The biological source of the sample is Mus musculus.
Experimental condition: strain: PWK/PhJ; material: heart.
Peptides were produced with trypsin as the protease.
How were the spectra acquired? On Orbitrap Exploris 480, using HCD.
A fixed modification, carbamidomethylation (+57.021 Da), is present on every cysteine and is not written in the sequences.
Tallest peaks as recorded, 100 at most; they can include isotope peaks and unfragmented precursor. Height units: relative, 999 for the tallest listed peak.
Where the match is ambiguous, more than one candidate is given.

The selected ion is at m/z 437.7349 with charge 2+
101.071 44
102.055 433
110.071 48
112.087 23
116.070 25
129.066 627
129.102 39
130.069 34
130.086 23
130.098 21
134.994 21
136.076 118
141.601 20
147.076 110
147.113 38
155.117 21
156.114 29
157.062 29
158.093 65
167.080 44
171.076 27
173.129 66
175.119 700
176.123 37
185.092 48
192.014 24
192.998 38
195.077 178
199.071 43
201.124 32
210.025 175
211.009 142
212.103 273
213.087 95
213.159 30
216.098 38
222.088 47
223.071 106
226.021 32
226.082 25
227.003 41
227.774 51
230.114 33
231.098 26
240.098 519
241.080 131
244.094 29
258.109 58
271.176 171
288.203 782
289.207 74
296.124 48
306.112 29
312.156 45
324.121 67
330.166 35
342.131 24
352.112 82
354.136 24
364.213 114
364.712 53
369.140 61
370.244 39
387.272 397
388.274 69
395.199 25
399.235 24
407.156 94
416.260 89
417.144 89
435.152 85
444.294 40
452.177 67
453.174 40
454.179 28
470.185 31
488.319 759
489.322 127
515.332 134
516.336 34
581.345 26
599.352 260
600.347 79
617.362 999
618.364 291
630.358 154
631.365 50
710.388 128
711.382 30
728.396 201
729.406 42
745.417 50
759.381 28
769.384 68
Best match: EQETVLR [0.99]
Modified residues: none | Formula: C36H63N11O14 | Monoisotopic mass: 873.4556 Da | Precursor error: -0.4 ppm | Share of listed intensity explained: 62% | Backbone bonds with an ion: 6 of 6 | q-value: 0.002 | Observed mass: 873.455 Da
What each peak is: {"617.362": "y(5)", "288.203": "y(2)", "488.319": "y(4)", "175.119": "y(1)", "240.098": "b(2)-H2O", "102.055": "a(1)", "387.272": "y(3)", "618.364": "y(5) isotope", "599.352": "y(5)-H2O", "728.396": "y(6)-NH3", "271.176": "y(2)-NH3", "241.080": "b(2)-NH3", "489.322": "y(4) isotope", "364.213": "y(6)-H2O(2+)", "213.087": "ET-H2O internal", "289.207": "y(2) isotope", "388.274": "y(3) isotope", "173.129": "TV-CO internal", "158.093": "y(1)-NH3", "369.140": "b(3)-H2O", "258.109": "b(2)", "364.712": "y(6)-H2O(2+) isotope", "745.417": "y(6)", "312.156": "ETV-H2O internal", "101.071": "Q immonium", "370.244": "y(3)-NH3", "176.123": "y(1) isotope", "330.166": "ETV internal", "230.114": "a(2)", "201.124": "TV internal", "470.185": "b(4)-H2O", "213.159": "VL internal", "231.098": "ET internal", "112.087": "R-NH3 immonium"}